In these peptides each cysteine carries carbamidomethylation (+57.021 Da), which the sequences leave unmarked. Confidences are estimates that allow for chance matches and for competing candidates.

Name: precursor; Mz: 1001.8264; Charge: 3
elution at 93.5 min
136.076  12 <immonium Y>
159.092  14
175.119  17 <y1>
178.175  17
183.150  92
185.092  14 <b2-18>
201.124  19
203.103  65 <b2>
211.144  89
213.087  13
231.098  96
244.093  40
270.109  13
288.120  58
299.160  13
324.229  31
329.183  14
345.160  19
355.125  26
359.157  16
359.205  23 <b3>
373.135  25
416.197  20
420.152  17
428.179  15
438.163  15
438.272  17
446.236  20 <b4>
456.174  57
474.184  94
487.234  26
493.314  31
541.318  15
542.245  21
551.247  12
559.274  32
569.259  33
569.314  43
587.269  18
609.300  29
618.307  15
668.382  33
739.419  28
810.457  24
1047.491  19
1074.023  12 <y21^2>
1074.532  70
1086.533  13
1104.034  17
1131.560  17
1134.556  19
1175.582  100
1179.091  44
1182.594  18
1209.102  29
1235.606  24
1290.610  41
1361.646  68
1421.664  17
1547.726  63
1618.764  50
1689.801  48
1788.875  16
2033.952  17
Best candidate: TTRSEAPGGTSGEFPGTRITSGGSYTATTR - 15%; or MASDIPGSVALPVAPM[Oxidation]ASGQVRM[Oxidation]AGSMPSR - 10%; or MASDIPGSVALPVAPM[Oxidation]ASGQVRMAGSM[Oxidation]PSR - 10%; or M[Oxidation]ASDIPGSVALPVAPM[Oxidation]ASGQVRMAGSMPSR - 10%; or something unlisted - 55%
Measured neutral mass: 3002.457 Da

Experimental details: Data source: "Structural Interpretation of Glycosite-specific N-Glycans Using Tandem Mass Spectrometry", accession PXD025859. The sample: organism: Mus musculus; material: brain; treatment: hexosaminidase. The proteins had been digested by trypsin. MS instrument: Orbitrap Fusion Lumos | fragmentation: HCD.